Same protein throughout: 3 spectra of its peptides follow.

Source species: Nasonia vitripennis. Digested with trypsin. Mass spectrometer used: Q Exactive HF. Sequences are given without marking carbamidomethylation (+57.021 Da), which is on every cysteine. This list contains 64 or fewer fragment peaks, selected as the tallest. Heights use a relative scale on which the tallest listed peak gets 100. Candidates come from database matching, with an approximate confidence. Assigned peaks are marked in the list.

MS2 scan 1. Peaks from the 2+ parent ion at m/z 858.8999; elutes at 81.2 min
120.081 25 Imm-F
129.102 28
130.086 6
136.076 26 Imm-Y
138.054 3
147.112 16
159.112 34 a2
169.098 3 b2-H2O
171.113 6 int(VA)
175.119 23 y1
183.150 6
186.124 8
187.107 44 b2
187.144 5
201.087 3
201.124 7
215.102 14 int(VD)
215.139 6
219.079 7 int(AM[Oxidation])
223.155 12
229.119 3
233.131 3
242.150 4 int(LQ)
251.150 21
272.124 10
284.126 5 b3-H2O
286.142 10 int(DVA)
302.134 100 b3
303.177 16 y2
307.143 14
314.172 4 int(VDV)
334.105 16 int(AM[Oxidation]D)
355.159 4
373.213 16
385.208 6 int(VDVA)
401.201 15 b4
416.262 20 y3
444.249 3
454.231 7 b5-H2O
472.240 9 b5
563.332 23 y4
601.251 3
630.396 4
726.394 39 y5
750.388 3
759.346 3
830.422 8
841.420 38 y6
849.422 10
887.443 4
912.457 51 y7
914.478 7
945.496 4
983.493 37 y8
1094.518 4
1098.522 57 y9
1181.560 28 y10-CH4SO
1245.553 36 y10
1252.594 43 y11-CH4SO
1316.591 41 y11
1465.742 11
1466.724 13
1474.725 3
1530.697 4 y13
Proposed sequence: SVDVAM[Oxidation]DAADYFLQR
Confidence in the match: 99%

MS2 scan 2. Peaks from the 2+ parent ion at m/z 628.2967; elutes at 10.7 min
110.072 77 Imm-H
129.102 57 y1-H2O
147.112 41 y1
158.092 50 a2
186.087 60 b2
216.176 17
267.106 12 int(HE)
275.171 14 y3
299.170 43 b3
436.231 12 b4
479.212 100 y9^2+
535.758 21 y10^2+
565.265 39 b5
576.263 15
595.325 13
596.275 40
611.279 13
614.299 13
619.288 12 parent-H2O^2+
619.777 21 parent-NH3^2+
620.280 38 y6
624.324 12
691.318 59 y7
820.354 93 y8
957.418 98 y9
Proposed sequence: NALHEANCAGAK
Confidence in the match: 99%

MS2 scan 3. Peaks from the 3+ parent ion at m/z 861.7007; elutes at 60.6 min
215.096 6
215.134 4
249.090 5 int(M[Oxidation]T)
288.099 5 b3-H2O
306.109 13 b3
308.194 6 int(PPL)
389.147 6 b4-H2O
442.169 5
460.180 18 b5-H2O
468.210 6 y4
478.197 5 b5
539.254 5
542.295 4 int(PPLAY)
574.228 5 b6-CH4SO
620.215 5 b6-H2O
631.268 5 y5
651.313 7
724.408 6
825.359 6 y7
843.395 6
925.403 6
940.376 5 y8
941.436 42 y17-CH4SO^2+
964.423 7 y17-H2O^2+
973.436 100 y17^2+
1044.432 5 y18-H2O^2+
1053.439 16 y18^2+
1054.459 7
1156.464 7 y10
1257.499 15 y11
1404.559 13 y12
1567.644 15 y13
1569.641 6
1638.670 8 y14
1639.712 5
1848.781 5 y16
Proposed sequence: TGM[Oxidation]TACPPLAYFTSEDGHYSM[Oxidation]SK
Confidence in the match: 99%

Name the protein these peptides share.
Glutamate decarboxylase (A0A7M7G2G6).

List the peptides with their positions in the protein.
TGMTACPPLAYFTSEDGHYSMSK (210-232), NALHEANCAGAK (358-369), SVDVAMDAADYFLQR (415-429).

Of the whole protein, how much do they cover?
Residues covered: 50; residues in the protein: 534; coverage: 9%.